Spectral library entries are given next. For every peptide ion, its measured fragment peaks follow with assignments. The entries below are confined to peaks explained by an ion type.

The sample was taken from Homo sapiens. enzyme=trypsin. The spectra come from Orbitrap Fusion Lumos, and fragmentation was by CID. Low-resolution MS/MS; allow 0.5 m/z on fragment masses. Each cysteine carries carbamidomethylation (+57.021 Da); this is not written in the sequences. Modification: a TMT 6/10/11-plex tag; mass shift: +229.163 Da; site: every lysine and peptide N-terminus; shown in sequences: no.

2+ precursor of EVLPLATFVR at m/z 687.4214
m/z = 331.19, ab = 14, ion = a1
m/z = 359.21, ab = 41, ion = b1
m/z = 430.17, ab = 7, ion = a2
m/z = 458.26, ab = 49, ion = b2
m/z = 543.44, ab = 12, ion = a3
m/z = 571.41, ab = 87, ion = b3
m/z = 572.38, ab = 11, ion = b3 iso1
m/z = 593.43, ab = 19, ion = y5
m/z = 668.39, ab = 14, ion = b4
m/z = 678.45, ab = 77, ion = parent-H2O++
m/z = 706.46, ab = 11, ion = y6
m/z = 781.57, ab = 25, ion = b5
m/z = 803.46, ab = 100, ion = y7
m/z = 804.65, ab = 7, ion = y7 iso1
m/z = 852.54, ab = 24, ion = b6
m/z = 916.58, ab = 53, ion = y8
m/z = 917.52, ab = 9, ion = y8 iso1
m/z = 935.54, ab = 20, ion = b7-H2O
m/z = 953.58, ab = 20, ion = b7
m/z = 1015.62, ab = 41, ion = y9
m/z = 1100.70, ab = 13, ion = b8
m/z = 1199.71, ab = 17, ion = b9
Estimated probability: 99%

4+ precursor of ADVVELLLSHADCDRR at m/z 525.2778
m/z = 303.70, ab = 14, ion = y4++
m/z = 331.21, ab = 8, ion = y2
m/z = 415.06, ab = 9, ion = y10+++
m/z = 428.77, ab = 19, ion = b6++
m/z = 452.58, ab = 27, ion = y11+++
m/z = 465.37, ab = 11, ion = y7++
m/z = 485.47, ab = 18, ion = b7++
m/z = 508.62, ab = 39, ion = y8++
m/z = 515.19, ab = 35, ion = b3
m/z = 565.50, ab = 100, ion = y9++
m/z = 614.37, ab = 21, ion = b4
m/z = 615.31, ab = 9, ion = b4 iso1
m/z = 622.02, ab = 68, ion = y10++
m/z = 678.53, ab = 35, ion = y11++
m/z = 743.26, ab = 96, ion = b5 or y12++
m/z = 747.32, ab = 22, ion = b12++
m/z = 856.53, ab = 20, ion = b6
m/z = 857.55, ab = 5, ion = b6 iso1
m/z = 884.78, ab = 22, ion = b14++
Estimated probability: 99%

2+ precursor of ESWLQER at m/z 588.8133
m/z = 175.21, ab = 21, ion = y1
m/z = 287.13, ab = 5, ion = y2-NH3
m/z = 331.25, ab = 16, ion = a1
m/z = 359.13, ab = 27, ion = b1
m/z = 418.34, ab = 6, ion = a2
m/z = 432.25, ab = 8, ion = y3
m/z = 446.35, ab = 6, ion = b2
m/z = 545.39, ab = 9, ion = y4
m/z = 579.71, ab = 80, ion = parent-H2O++
m/z = 632.29, ab = 46, ion = b3
m/z = 731.40, ab = 7, ion = y5
m/z = 745.46, ab = 93, ion = b4
m/z = 800.41, ab = 4, ion = y6-H2O
m/z = 818.44, ab = 53, ion = y6
m/z = 819.52, ab = 16, ion = y6 iso1
m/z = 873.42, ab = 46, ion = b5
m/z = 984.50, ab = 5, ion = b6-H2O
m/z = 1002.56, ab = 100, ion = b6
Estimated probability: 98%

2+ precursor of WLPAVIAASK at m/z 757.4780
m/z = 376.30, ab = 8, ion = y1
m/z = 388.27, ab = 5, ion = a1
m/z = 416.17, ab = 27, ion = b1
m/z = 417.19, ab = 2, ion = b1 iso1
m/z = 463.34, ab = 6, ion = y2
m/z = 501.33, ab = 6, ion = a2
m/z = 529.34, ab = 46, ion = b2
m/z = 530.39, ab = 3, ion = b2 iso1
m/z = 534.34, ab = 7, ion = y3
m/z = 605.42, ab = 13, ion = y4
m/z = 697.45, ab = 6, ion = b4
m/z = 718.51, ab = 13, ion = y5
m/z = 719.42, ab = 2, ion = y5 iso1
m/z = 796.47, ab = 11, ion = b5
m/z = 817.50, ab = 5, ion = y6
m/z = 888.56, ab = 2, ion = y7
m/z = 909.58, ab = 8, ion = b6
m/z = 967.57, ab = 2, ion = y8-H2O
m/z = 980.69, ab = 5, ion = b7
m/z = 985.61, ab = 100, ion = y8
m/z = 986.74, ab = 9, ion = y8 iso1
m/z = 1051.60, ab = 5, ion = b8
m/z = 1098.69, ab = 21, ion = y9
m/z = 1099.83, ab = 2, ion = y9 iso1
m/z = 1138.64, ab = 2, ion = b9
Estimated probability: 99%

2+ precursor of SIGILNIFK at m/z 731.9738
m/z = 289.25, ab = 6, ion = a1
m/z = 317.17, ab = 24, ion = b1
m/z = 376.26, ab = 32, ion = y1
m/z = 377.16, ab = 4, ion = y1 iso1
m/z = 402.26, ab = 11, ion = a2
m/z = 430.27, ab = 21, ion = b2
m/z = 487.30, ab = 35, ion = b3
m/z = 488.19, ab = 4, ion = b3 iso1
m/z = 523.33, ab = 71, ion = y2
m/z = 524.41, ab = 6, ion = y2 iso1
m/z = 572.38, ab = 24, ion = a4
m/z = 600.42, ab = 67, ion = b4
m/z = 601.41, ab = 5, ion = b4 iso1
m/z = 636.43, ab = 32, ion = y3
m/z = 713.61, ab = 65, ion = b5
m/z = 714.48, ab = 17, ion = b5 iso1
m/z = 723.20, ab = 100, ion = parent-H2O++
m/z = 750.49, ab = 62, ion = y4
m/z = 751.60, ab = 5, ion = y4 iso1
m/z = 809.58, ab = 5, ion = b6-H2O
m/z = 827.53, ab = 55, ion = b6
m/z = 828.55, ab = 12, ion = b6 iso1
m/z = 863.56, ab = 90, ion = y5
m/z = 864.58, ab = 6, ion = y5 iso1
m/z = 912.64, ab = 7, ion = a7
m/z = 940.60, ab = 61, ion = b7
m/z = 941.57, ab = 6, ion = b7 iso1
m/z = 976.65, ab = 15, ion = y6
m/z = 1033.66, ab = 71, ion = y7
m/z = 1059.66, ab = 6, ion = a8
m/z = 1087.68, ab = 30, ion = b8
m/z = 1088.62, ab = 5, ion = b8 iso1
m/z = 1146.78, ab = 32, ion = y8
Estimated probability: 99%

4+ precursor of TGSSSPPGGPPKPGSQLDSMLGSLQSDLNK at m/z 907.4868
m/z = 376.27, ab = 12, ion = y1
m/z = 473.28, ab = 4, ion = y2-NH3
m/z = 490.33, ab = 21, ion = y2
m/z = 491.42, ab = 6, ion = y2 iso1
m/z = 603.43, ab = 13, ion = y3
m/z = 604.39, ab = 4, ion = y3 iso1
m/z = 631.32, ab = 4, ion = b5-H2O
m/z = 649.34, ab = 28, ion = b5
m/z = 650.35, ab = 9, ion = b5 iso1
m/z = 701.41, ab = 5, ion = y4-NH3
m/z = 718.37, ab = 19, ion = y4
m/z = 719.43, ab = 10, ion = y4 iso1
m/z = 755.17, ab = 100, ion = b12++
m/z = 787.48, ab = 6, ion = y5-H2O
m/z = 788.52, ab = 8, ion = y5-NH3
m/z = 789.44, ab = 4, ion = y5-NH3 iso1
m/z = 805.46, ab = 37, ion = y5
m/z = 806.53, ab = 17, ion = y5 iso1
m/z = 900.48, ab = 4, ion = b8
m/z = 916.49, ab = 11, ion = y6-NH3
m/z = 917.55, ab = 5, ion = y6-NH3 iso1
m/z = 933.58, ab = 31, ion = y6
m/z = 934.53, ab = 18, ion = y6 iso1
m/z = 957.55, ab = 19, ion = b9
m/z = 996.37, ab = 11, ion = b17++
m/z = 1053.81, ab = 8, ion = b18++
m/z = 1162.91, ab = 22, ion = b20++
m/z = 1172.61, ab = 4, ion = y9-H2O
m/z = 1173.65, ab = 5, ion = y9-NH3
m/z = 1190.66, ab = 7, ion = y9
m/z = 1191.66, ab = 6, ion = y9 iso1
m/z = 1219.46, ab = 25, ion = b21++
m/z = 1282.42, ab = 11, ion = b23-H2O++
m/z = 1291.43, ab = 13, ion = b23++
m/z = 1348.03, ab = 16, ion = b24++
Estimated probability: 99%